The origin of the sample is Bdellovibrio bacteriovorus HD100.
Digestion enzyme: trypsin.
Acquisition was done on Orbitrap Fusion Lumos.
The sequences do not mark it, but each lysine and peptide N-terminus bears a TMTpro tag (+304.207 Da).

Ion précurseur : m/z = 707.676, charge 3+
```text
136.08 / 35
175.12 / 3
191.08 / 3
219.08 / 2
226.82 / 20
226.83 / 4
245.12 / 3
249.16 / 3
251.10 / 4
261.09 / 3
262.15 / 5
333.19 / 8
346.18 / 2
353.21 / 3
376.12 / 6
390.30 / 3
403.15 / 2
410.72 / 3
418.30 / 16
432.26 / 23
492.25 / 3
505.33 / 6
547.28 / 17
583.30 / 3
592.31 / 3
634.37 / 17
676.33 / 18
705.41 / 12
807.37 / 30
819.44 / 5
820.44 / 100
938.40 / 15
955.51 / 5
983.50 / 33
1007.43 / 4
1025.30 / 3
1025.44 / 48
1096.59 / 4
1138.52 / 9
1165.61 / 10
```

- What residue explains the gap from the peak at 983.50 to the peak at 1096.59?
  The interval measures 113.09 and matches leucine or isoleucine (L/I), residue mass 113.08.

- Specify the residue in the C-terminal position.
  R, that is, arginine.

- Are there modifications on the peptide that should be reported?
  No, none.

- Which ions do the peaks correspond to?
  imm. Y = 136.08 | y1 = 175.12 | int SM-CO = 191.08 | int SM = 219.08 | y2-NH3 = 245.12 | int ME = 261.09 | y2 = 262.15 | y3 = 333.19 | int MED = 376.12 | a1 = 390.30 | int SEAD = 403.15 | b1 = 418.30 | y4 = 432.26 | b2 = 505.33 | y5 = 547.28 | b3 = 634.37 | y6 = 676.33 | b4 = 705.41 | y7 = 807.37 | b5 = 820.44 | y8 = 938.40 | a6 = 955.51 | b6 = 983.50 | y9-H2O = 1007.43 | y9 = 1025.44 | b7 = 1096.59 | y10 = 1138.52 | b8-H2O = 1165.61

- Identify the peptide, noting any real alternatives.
  ISEADYLSMMEDVASR
Confidence in the match: 0.99